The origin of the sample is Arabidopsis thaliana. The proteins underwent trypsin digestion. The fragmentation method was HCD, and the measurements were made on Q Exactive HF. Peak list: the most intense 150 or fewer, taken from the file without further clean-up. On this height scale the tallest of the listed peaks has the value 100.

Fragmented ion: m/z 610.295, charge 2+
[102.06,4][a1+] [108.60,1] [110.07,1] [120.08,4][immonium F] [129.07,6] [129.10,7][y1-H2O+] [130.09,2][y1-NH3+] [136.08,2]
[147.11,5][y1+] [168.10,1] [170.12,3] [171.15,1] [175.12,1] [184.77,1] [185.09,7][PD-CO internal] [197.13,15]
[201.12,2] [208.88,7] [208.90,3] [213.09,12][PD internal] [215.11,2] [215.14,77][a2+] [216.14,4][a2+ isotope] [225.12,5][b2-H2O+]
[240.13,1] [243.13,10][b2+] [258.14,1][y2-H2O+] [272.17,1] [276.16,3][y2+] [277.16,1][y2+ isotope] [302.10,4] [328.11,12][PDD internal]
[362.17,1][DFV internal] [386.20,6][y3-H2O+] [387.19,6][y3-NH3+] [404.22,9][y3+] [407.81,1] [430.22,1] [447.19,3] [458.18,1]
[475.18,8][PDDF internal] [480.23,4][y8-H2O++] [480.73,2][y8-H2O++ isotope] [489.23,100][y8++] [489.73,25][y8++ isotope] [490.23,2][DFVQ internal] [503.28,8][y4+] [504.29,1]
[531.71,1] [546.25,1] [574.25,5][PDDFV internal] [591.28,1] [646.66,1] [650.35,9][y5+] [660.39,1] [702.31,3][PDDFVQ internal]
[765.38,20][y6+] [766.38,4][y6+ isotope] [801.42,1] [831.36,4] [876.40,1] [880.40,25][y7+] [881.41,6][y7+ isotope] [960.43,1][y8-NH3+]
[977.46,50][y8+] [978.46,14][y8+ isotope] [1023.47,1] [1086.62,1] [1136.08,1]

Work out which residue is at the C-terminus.
The residue is lysine (K).

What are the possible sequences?
- EIPDDFVQEK [confident]